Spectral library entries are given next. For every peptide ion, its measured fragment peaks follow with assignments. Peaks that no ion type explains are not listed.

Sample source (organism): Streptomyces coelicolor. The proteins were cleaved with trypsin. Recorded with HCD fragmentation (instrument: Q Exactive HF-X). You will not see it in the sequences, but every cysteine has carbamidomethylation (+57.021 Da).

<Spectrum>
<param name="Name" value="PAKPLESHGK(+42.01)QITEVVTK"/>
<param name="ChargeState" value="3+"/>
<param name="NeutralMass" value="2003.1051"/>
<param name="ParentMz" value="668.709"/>
<moz>110.071 126.091 129.102 130.086 141.102 147.112 169.097 230.149 248.160 297.191 347.228 446.293 564.280 608.331 612.679 613.014 641.362 676.385 684.879 771.404 779.915 780.413 789.469 829.445 845.458 845.966 854.466 917.535 954.032 1144.654</moz>
<relInt>10 24 100 7 22 14 18 6 29 12 9 6 4 5 4 6 4 7 5 4 9 10 5 6 5 6 50 5 4 7</relInt>
<annotation>"imm(H)" "imm(K(ac)-17)" "y1-18" "y1-17" "a2" "y1" "b2" "y2-18" "y2" "b3" "y3" "y4" "int(PLESH)" "b11^2" "y16^3" "y16^3 isotope" "y11^2" "y6" "y12^2" "b14-17^2" "b14^2" "b14^2 isotope" "y7" "b15^2" "y15-18^2" "y15-18^2 isotope" "y15^2" "y8" "y17^2" "y10"</annotation>
</Spectrum>
Assignment confidence: confident, 99%

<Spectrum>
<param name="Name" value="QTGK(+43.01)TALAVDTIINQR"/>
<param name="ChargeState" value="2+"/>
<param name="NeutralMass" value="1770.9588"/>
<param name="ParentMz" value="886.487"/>
<moz>175.119 202.118 212.102 213.086 230.113 269.124 286.148 287.135 303.177 330.176 400.191 417.219 440.221 441.208 458.233 530.304 541.267 542.258 613.291 643.389 726.380 744.435 859.462 877.480 958.531 1029.568 1142.652 1213.688 1314.738</moz>
<relInt>20 8 16 6 18 10 11 10 50 7 8 26 10 14 7 21 6 8 12 11 8 49 58 16 61 100 54 42 46</relInt>
<annotation>"y1" "a2" "b2-18" "b2-17" "b2" "b3-18" "y2-17" "b3" "y2" "int(TGK(+43.01))" "y3-17" "y3" "b4-18" "b4-17" "b4" "y4" "b5-18" "b5-17" "b6-17" "y5" "b7-17" "y6" "y7" "prec-18^2" "y8" "y9" "y10" "y11" "y12"</annotation>
</Spectrum>
Assignment confidence: fairly confident, 90%